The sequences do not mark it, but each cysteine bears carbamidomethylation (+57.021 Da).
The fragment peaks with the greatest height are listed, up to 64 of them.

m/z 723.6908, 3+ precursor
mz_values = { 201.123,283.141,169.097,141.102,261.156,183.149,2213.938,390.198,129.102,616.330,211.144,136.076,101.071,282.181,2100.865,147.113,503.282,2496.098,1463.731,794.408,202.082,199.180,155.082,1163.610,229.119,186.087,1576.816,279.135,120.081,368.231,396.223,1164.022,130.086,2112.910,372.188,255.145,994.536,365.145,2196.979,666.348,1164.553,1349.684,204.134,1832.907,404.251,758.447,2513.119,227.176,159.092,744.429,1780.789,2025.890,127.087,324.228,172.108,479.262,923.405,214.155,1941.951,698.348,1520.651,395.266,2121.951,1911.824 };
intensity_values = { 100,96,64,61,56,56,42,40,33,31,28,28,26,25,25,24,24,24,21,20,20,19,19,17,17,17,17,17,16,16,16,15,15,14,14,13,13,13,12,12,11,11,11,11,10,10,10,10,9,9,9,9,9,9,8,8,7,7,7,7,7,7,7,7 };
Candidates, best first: {"DISNYLNWYQQKPDGTVK": "near certain, 99%"}
Modified residues: none
Matched intensity: 29%
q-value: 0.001
Observed mass: 2168.051 Da
Peak labels: imm Q (101.071) | y1-H2O (129.102) | y1-NH3 (130.086) | imm Y (136.076) | y1 (147.113) | imm W (159.092) | a2 (201.123) | b2 (229.119) | int SNY (365.145) | y4 (404.251) | y6 (616.330) | y11-H2O++ (666.348) | y7 (744.429) | y10 (1163.610) | y11 (1349.684) | y12 (1463.731) | y13 (1576.816)

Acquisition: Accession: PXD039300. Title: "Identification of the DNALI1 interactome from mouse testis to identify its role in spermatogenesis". Derived from Mus musculus. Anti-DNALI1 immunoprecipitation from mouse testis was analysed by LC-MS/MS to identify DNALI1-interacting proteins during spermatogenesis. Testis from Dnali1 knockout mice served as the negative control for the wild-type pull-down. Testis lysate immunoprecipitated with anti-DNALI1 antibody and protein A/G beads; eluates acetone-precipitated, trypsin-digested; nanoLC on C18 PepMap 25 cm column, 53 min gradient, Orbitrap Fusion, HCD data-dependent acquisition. Digest: trypsin. Peaks come from MaxQuant's processed lists, in which most multiply charged fragments are given as 1+.